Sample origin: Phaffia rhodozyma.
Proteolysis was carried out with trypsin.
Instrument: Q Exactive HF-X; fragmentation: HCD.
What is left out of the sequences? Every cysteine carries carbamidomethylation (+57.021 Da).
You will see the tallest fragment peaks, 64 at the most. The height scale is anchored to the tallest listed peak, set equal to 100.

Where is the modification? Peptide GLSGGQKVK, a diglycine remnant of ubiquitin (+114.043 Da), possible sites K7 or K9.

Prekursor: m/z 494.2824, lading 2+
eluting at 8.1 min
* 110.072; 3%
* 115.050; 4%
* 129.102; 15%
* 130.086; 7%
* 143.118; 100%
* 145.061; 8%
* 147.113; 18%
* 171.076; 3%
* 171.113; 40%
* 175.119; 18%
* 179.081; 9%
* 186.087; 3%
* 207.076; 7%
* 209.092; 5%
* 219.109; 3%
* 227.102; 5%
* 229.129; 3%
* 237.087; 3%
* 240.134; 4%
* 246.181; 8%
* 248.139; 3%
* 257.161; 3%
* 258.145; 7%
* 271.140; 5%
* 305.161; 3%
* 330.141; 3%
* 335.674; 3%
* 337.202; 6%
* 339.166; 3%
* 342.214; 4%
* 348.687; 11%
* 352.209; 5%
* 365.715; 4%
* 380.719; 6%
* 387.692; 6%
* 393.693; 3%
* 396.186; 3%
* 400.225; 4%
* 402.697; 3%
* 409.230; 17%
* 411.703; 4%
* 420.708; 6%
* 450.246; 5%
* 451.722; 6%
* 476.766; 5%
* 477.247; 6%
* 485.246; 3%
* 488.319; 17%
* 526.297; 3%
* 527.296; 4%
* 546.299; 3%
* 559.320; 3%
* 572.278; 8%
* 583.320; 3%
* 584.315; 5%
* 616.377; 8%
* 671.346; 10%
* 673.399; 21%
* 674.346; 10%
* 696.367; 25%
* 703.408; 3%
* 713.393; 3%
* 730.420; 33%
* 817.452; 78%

Modification site K7, peptide GLSGGQK(gg)VK. When tested against y1+ at 147.113 and y2+ at 246.181, the placement at K7 holds and the placement at K9 does not.

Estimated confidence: very strong, 99%
Peaks accounted for: {"GG internal": 115.05, "y1-H2O+": 129.10, "y1-NH3+": 130.09, "a2+": 143.12, "SG internal": 145.06, "y1+": 147.11, "b2+": 171.11, "GQ internal": 186.09, "b3-H2O+": 240.13, "y2+": 246.18, "b3+": 258.15, "SGGQ internal": 330.14, "y5++": 337.20, "K(gg)V internal": 342.21, "y6++": 365.72, "y7-H2O++": 400.23, "y7++": 409.23, "GGQK(gg) internal": 485.25, "y3+": 488.32, "GQK(gg)V internal": 527.30, "y4+": 616.38, "y5+": 673.40, "y6-NH3+": 713.39, "y6+": 730.42, "y7+": 817.45}